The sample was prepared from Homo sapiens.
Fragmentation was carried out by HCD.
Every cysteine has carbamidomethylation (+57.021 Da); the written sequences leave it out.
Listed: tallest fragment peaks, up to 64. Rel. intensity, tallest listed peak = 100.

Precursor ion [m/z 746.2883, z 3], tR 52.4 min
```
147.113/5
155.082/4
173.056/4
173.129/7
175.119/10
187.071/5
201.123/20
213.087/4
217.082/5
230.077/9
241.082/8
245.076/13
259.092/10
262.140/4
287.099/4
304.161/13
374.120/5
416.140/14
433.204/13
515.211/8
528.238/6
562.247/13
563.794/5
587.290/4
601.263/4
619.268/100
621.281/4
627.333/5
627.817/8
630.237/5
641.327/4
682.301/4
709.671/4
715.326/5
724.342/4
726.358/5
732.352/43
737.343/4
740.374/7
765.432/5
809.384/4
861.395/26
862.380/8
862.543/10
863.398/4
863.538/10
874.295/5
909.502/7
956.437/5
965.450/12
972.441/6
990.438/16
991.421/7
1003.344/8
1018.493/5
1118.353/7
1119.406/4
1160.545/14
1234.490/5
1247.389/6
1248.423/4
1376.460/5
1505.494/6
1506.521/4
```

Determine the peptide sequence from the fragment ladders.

Precursor (3+) at m/z 746.2883: neutral mass 2235.843 Da.

Here is the y series, read from the C-terminus and starting from water plus a proton (19.018):
y1 175.119: +156.101 = R
y2 304.161: +129.042 = E
y3 433.204: +129.043 = E
y4 562.247: +129.043 = E
y5 619.268: +57.021 = G
y6 732.352: +113.084 = L/I
y7 861.395: +129.043 = E
y8 990.438: +129.043 = E
Gap from the last y ion to MH+: 1246.41 = unidentified residues

Series: b; read from: N-terminus; start: a proton (1.007):
b2 230.077: +229.070 = a gap, perhaps D + N
b3 287.099: +57.022 = G
b4 416.140: +129.041 = E
b5 515.211: +99.071 = V
b6 630.237: +115.026 = D
b? 1003.344: +373.107 = unidentified residues
b? 1376.460: +373.116 = unidentified residues
b? 1505.494: +129.034 = E

The complement of y 990.438 lies 244.08 from b 1003.344: a gap, perhaps D + E, or M(+15.99) + P

That gives (229.070 Da)GEVD(373.107 Da)(244.08 Da)EELGEEER; these steps do not settle the rest. Leu and Ile weigh the same, so both are written L.

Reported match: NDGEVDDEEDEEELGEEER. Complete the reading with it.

- ND: calculated 229.070, observed 229.070
- DEE: calculated 373.112, observed 373.107
- DE: calculated 244.070, observed 244.08
Calculated mass 2235.841 Da; observed 2235.843 Da.

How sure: confident
Identified fragments: DG internal (173.056) | y1 (175.119) | GE internal (187.071) | DE-CO internal (217.082) | b2 (230.077) | EE-H2O internal (241.082) | DE internal (245.076) | EE internal (259.092) | b3 (287.099) | y2 (304.161) | DEE internal (374.120) | b4 (416.140) | y3 (433.204) | b5 (515.211) | y4 (562.247) | y5-H2O (601.263) | y5 (619.268) | b6 (630.237) | y6-NH3 (715.326) | y6 (732.352) | y7 (861.395) | y8 (990.438) | b9 (1003.344) | b12 (1376.460) | b13 (1505.494)